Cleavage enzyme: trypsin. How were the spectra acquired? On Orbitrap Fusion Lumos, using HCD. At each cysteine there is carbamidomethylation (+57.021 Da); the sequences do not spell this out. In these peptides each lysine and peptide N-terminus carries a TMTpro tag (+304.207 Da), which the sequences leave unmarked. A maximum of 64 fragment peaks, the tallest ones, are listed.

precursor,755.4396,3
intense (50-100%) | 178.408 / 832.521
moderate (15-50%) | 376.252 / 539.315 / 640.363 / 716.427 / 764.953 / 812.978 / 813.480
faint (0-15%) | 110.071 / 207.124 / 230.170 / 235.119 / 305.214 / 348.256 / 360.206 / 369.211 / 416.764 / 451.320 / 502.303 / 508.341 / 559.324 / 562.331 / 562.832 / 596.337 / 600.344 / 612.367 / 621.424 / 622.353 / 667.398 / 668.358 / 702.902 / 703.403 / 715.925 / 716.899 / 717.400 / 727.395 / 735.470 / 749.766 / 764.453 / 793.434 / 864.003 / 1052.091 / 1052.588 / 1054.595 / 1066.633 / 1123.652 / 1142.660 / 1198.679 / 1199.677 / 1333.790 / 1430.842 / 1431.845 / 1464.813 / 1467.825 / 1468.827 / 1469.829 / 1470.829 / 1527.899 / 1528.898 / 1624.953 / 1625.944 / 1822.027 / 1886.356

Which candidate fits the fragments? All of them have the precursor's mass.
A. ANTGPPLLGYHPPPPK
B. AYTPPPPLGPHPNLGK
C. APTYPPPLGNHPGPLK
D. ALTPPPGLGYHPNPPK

B, which is AYTPPPPLGPHPNLGK. For the b and y ions, the match counts are 2 for A, 22 for B, 12 for C and 2 for D.

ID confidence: 99%
Assignments: 110.071 immonium H | 207.124 PH-CO internal | 235.119 PH internal | 305.214 tag ion | 348.256 a1 | 376.252 b1 | 416.764 y5(2+) | 451.320 y1 | 502.303 PPPPL internal | 508.341 y2 | 539.315 b2 | 559.324 PPPPLG internal | 562.331 y8(2+) | 562.832 y8(2+)+i | 612.367 a3 | 621.424 y3 | 622.353 b3-H2O | 640.363 b3 | 667.398 y10(2+) | 715.925 y11(2+) | 716.427 y11(2+)+i | 716.899 b11(2+) | 717.400 b11(2+)+i | 735.470 y4 | 749.766 precursor-NH3(3+) | 764.453 y12(2+) | 764.953 y12(2+)+i | 812.978 y13(2+) | 813.480 y13(2+)+i | 832.521 y5 | 1066.633 y7 | 1123.652 y8 | 1198.679 b9 | 1199.677 b9+i | 1333.790 y10 | 1430.842 y11 | 1431.845 y11+i | 1527.899 y12 | 1528.898 y12+i | 1624.953 y13 | 1625.944 y13+i